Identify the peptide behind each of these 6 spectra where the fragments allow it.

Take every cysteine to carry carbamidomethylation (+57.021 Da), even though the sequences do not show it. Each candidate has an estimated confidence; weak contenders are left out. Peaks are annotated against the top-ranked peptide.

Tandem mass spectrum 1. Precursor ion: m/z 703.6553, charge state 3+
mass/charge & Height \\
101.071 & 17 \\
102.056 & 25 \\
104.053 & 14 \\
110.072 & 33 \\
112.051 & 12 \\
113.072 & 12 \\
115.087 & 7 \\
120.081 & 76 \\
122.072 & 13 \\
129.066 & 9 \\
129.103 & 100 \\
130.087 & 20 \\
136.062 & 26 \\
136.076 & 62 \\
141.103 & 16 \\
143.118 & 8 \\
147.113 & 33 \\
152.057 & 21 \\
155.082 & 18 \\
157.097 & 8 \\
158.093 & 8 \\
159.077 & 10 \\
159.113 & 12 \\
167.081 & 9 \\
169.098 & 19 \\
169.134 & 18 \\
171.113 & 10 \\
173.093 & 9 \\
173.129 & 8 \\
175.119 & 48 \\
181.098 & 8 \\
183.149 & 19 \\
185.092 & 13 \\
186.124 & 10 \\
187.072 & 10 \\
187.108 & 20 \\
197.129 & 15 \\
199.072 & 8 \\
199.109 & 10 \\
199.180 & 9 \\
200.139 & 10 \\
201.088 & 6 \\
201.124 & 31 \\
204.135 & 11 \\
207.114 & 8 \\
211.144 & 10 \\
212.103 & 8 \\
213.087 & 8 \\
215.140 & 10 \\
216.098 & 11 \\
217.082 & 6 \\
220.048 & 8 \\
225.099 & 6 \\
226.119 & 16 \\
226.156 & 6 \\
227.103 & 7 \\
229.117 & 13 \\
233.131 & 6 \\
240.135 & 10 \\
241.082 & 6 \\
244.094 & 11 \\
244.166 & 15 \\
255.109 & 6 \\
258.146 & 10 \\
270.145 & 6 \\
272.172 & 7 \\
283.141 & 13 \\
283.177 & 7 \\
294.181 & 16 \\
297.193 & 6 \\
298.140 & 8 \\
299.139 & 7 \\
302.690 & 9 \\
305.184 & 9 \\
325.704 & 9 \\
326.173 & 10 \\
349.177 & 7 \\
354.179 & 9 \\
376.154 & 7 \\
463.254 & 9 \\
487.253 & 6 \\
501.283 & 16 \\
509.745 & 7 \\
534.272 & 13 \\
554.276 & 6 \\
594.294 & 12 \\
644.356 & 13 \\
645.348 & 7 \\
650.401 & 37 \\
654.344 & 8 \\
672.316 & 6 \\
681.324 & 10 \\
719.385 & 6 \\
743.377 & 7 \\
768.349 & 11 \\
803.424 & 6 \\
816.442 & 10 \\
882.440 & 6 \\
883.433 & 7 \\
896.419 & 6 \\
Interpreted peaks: y1 = 147.113, y2 = 204.135, y3 = 305.184, y5 = 463.254, y6 = 594.294, y7 = 681.324, y8 = 768.349, y10 = 896.419, b3 = 216.098, y1-18 = 129.103, y1-17 = 130.087, y2-18 = 186.124, y2-17 = 187.108, b4-18 = 255.109, Imm-E = 102.056, Imm-M = 104.053, Imm-Y = 136.076
Best hit: GGTGSIVEYYGEGASSMSATGK 0.90
Calculated monoisotopic mass: 2107.9368 Da | Residues whose order the peaks leave open: G1-T3, G4-E12, G13-A14, S18-A19

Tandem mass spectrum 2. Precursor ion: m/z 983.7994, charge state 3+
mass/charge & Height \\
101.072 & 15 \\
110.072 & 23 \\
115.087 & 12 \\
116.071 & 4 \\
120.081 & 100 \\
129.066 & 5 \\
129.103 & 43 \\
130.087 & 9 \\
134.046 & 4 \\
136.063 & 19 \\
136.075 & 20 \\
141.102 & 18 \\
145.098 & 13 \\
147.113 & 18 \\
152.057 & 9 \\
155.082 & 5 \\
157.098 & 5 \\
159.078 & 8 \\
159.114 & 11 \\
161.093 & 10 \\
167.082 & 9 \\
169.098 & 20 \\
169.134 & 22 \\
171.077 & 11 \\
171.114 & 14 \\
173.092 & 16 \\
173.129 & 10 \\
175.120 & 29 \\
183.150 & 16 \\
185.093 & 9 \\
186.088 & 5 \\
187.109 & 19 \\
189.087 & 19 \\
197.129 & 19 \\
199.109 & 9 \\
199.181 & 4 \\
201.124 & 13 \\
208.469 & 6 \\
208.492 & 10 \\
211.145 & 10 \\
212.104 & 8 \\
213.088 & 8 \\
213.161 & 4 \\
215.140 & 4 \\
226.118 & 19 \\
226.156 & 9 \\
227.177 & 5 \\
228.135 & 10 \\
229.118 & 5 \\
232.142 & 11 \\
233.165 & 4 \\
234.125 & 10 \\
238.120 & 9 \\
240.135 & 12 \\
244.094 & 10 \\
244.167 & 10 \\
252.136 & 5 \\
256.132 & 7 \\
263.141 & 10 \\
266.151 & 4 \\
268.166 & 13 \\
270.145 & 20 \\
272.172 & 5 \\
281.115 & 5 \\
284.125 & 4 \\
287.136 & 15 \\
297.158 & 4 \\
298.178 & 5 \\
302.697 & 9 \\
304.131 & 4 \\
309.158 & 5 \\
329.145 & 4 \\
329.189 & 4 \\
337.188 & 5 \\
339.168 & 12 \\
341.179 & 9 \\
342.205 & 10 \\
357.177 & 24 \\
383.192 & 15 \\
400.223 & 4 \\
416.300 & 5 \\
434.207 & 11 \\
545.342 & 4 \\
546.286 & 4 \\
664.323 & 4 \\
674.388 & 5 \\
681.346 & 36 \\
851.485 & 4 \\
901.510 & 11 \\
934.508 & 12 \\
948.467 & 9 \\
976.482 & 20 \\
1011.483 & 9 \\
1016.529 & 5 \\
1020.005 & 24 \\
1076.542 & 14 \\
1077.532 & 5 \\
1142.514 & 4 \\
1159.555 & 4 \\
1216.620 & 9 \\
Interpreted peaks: y1 = 147.113, y3 = 416.300, y4 = 545.342, y5 = 674.388, y7 = 901.510, y8 = 1016.529, y10 = 1216.620, y20^2+ = 1159.555, b2 = 189.087, y1-18 = 129.103, y1-17 = 130.087, y11-18^2+ = 664.323, b2-18 = 171.077, b3-18 = 270.145, b4-18 = 357.177, a2 = 161.093, int(GTP-18) = 238.120, int(GTP) = 256.132, int(PVA) = 268.166, int(TPV) = 298.178, int(PVAD) = 383.192, Imm-Q = 101.072, Imm-F = 120.081
Best hit: TSVSVGTPVADQFADEEAEDQVEELRK 0.90
Calculated monoisotopic mass: 2948.3887 Da | Residues whose order the peaks leave open: T1-S2, V3-T7, P8-E17, A18-E19, Q21-V22, L25-R26

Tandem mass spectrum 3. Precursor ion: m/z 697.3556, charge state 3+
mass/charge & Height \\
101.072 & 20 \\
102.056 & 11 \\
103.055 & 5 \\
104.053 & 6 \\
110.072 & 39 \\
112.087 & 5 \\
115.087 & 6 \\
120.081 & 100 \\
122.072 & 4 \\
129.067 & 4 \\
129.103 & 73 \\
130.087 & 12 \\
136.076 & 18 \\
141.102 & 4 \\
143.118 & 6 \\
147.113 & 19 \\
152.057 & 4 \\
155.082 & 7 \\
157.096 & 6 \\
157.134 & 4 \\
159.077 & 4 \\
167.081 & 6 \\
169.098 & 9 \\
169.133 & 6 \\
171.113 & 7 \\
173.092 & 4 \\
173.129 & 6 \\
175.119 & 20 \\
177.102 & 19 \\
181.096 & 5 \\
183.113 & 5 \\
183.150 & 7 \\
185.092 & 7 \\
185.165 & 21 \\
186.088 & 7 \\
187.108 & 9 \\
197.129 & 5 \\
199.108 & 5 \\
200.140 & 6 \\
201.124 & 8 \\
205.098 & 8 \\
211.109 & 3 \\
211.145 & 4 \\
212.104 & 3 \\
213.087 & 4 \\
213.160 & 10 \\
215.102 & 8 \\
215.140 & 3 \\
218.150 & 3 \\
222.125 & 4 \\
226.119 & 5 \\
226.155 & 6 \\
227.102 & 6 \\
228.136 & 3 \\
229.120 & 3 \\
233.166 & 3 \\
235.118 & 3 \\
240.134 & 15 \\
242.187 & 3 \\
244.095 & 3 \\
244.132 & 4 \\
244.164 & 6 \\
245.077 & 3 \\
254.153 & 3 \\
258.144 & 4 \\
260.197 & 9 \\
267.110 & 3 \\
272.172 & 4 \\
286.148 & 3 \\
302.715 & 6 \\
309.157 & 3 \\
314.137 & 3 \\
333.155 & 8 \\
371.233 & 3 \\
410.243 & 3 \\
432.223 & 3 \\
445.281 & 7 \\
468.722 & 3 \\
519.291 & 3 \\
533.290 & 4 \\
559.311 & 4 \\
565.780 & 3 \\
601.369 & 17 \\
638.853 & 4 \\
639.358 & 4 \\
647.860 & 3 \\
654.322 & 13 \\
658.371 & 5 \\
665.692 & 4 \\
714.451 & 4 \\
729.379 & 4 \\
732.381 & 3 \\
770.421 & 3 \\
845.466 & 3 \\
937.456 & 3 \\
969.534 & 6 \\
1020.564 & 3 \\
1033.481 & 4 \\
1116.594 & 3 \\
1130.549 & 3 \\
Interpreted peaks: y1 = 175.119, y8^2+ = 468.722, y9 = 1033.481, y10 = 1130.549, y10^2+ = 565.780, b6-18 = 732.381, b7-18 = 845.466, Imm-E = 102.056, Imm-H = 110.072, Imm-R-17 = 112.087
Best hit: RIS[Phospho]LVTIPPPHEAEAHSR 0.40; alternatively RISLVT[Phospho]IPPPHEAEAHSR 0.15

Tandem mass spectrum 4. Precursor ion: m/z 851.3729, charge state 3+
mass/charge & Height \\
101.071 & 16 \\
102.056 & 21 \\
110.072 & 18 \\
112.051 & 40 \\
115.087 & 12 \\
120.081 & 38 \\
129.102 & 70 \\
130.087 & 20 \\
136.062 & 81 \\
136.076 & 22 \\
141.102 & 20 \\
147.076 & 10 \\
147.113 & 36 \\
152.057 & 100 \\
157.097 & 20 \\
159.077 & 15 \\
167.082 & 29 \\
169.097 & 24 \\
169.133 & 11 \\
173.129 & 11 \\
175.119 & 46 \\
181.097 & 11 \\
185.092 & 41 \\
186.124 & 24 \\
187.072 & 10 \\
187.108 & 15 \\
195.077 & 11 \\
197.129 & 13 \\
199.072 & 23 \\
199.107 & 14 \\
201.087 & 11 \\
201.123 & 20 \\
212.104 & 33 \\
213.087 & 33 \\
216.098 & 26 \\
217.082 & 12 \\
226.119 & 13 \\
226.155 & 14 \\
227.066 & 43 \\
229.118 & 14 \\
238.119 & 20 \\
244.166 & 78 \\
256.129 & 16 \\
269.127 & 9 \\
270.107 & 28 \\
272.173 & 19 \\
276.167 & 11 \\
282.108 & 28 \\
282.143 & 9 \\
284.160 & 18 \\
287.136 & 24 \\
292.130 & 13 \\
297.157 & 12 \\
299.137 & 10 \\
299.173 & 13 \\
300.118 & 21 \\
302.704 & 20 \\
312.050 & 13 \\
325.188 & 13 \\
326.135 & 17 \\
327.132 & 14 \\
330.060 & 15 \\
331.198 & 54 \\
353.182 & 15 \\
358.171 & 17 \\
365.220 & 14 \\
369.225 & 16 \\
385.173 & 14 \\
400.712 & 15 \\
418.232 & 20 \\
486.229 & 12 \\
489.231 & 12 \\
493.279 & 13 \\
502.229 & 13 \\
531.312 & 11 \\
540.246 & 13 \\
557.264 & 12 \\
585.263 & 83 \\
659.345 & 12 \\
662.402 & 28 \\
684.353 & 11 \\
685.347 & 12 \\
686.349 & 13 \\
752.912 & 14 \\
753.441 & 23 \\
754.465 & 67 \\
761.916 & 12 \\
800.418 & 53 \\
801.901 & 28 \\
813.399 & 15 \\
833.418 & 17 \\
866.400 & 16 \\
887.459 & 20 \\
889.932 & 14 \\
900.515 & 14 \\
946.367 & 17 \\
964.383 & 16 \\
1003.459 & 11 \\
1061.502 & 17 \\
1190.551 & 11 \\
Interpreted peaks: y1 = 147.113, y3 = 331.198, y4 = 418.232, y5 = 531.312, y8 = 800.418, y8^2+ = 400.712, y9 = 887.459, y11 = 1061.502, y12 = 1190.551, b4 = 502.229, b8 = 964.383, y1-18 = 129.102, y1-17 = 130.087, y3-18^2+ = 157.097, y7-18 = 685.347, y7-17 = 686.349, b5-98 = 585.263, b8-98 = 866.400, b8-18 = 946.367, Imm-E = 102.056
Best hit: SREET[Phospho]PPSPDSVESSSPGDLSPSK 0.80

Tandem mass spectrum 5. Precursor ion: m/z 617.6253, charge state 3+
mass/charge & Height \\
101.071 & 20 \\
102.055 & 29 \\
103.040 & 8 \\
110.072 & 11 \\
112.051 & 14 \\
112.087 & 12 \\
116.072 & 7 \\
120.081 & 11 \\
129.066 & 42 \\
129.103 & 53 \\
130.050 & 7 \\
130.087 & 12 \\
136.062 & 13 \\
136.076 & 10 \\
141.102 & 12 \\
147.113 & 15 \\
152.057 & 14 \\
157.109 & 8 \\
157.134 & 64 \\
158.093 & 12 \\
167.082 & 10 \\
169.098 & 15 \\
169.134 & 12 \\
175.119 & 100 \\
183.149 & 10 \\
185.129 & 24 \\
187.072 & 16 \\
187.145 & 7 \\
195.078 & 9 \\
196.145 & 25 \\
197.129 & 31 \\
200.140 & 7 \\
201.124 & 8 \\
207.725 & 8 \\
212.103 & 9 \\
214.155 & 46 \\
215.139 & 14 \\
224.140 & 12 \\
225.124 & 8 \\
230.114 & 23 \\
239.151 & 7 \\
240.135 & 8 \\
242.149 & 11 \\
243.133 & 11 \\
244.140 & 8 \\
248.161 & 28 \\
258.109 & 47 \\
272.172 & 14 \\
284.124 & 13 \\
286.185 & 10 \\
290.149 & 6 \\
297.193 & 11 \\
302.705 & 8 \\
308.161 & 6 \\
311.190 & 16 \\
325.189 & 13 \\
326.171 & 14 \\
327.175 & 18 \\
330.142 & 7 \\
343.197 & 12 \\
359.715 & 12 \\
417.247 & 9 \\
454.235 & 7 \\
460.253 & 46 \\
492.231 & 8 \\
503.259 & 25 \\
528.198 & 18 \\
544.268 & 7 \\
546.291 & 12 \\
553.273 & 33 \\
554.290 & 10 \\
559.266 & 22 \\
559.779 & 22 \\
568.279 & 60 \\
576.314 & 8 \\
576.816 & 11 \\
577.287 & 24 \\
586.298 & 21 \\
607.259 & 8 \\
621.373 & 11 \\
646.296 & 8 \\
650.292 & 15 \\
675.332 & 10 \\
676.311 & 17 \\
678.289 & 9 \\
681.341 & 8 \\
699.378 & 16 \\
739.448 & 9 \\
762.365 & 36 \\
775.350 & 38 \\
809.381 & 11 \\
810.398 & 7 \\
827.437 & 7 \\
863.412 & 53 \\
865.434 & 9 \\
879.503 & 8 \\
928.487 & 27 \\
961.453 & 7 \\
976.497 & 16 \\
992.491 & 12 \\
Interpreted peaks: y1 = 147.113, y2 = 248.161, y4 = 492.231, y5 = 607.259, y6 = 678.289, y7 = 775.350, b2 = 185.129, y1-18 = 129.103, y1-17 = 130.087, y2-17^2+ = 116.072, b7-98 = 621.373, b7-98^2+ = 311.190, b8-98^2+ = 359.715, a2 = 157.134, Imm-E = 102.055
Best hit: AIAKAS[Phospho]PPM[Oxidation]LPADEDTK 0.90
Calculated monoisotopic mass: 1849.8533 Da | Residues whose order the peaks leave open: A1-I2, A3-L10, E14-D15

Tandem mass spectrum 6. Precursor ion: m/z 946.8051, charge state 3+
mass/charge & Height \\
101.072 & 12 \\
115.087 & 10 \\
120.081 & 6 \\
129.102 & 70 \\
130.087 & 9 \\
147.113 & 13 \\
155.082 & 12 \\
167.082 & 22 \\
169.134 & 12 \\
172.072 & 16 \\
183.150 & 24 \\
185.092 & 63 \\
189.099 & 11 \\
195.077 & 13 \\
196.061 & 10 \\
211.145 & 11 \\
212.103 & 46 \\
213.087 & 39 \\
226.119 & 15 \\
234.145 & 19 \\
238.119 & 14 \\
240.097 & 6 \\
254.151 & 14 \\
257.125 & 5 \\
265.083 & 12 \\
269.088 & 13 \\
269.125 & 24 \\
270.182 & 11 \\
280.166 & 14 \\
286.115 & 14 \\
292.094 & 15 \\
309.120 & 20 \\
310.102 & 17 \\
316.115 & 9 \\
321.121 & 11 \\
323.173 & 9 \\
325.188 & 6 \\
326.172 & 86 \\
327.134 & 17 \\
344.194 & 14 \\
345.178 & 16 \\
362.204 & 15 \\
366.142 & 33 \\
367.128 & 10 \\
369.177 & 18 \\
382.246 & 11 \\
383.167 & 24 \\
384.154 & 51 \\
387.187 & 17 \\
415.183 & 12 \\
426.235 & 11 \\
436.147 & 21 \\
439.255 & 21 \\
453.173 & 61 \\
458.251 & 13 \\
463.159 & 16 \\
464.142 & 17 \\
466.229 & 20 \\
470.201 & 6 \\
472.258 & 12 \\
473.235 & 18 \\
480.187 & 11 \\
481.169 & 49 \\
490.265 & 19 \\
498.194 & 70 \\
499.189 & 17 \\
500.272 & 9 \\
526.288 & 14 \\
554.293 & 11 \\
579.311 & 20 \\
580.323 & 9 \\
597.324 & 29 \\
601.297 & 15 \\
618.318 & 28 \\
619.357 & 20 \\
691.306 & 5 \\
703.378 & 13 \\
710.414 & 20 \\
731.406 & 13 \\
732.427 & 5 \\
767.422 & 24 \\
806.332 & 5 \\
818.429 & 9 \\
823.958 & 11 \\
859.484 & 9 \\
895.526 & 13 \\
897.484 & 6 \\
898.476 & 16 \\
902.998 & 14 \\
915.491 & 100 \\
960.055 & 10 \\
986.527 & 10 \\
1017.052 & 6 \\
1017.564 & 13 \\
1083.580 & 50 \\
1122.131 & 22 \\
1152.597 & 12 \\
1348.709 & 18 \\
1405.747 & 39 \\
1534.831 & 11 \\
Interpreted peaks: y1 = 147.113, y2 = 234.145, y3 = 362.204, y4 = 490.265, y5 = 618.318, y6 = 731.406, y8 = 915.491, y8^2+ = 458.251, y9 = 986.527, y10 = 1083.580, b2 = 213.087, b3 = 327.134, b4 = 384.154, b5 = 498.194, y1-18 = 129.102, y1-17 = 130.087, y3-18 = 344.194, y3-17 = 345.178, y4-17 = 473.235, y5-17 = 601.297, y8-18 = 897.484, y11-98 = 1152.597, y14-98 = 1405.747, y14-98^2+ = 703.378, y15-98^2+ = 767.422, y16-98^2+ = 823.958, y17-98^2+ = 859.484, y18-98^2+ = 902.998, y20-98^2+ = 1017.052, y22-98^2+ = 1122.131, b2-18 = 195.077, b3-18 = 309.120, b3-17 = 310.102, b4-18 = 366.142, b4-17 = 367.128, b5-18 = 480.187, b5-17 = 481.169, b7-17 = 691.306, b8-17 = 806.332, a2 = 185.092, a5 = 470.201, int(GP) = 155.082, int(NG) = 172.072, int(PL-28) = 183.150, int(PL) = 211.145, int(PN) = 212.103, int(GPV) = 254.151, int(QQ) = 257.125, int(PNG) = 269.125, int(NGN) = 286.115, int(NPL) = 325.188, int(PLD) = 326.172, int(KGPV) = 382.246, int(PNGN) = 383.167, int(DLSA) = 387.187, int(PSIQ) = 426.235, int(PLDL) = 439.255, int(PLDLS) = 526.288, int(PSIQQ) = 554.293, int(PLDLSA) = 597.324, Imm-Q = 101.072
Best hit: DPNGNPLDLSAIKGPVS[Phospho]PAPSIQQQSK 0.99
Calculated monoisotopic mass: 2837.3961 Da | Residues whose order the peaks leave open: D1-P2, P6-S17, P20-S21

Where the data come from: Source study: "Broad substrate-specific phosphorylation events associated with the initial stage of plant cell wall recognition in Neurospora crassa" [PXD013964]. Origin (species): Neurospora crassa. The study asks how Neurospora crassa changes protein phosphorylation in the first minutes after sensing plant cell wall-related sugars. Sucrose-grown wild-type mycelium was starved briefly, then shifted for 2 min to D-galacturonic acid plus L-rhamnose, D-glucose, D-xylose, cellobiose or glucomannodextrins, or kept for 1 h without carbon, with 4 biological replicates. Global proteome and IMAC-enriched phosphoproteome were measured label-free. Protease for the digest: trypsin. Spectrometer: Q Exactive.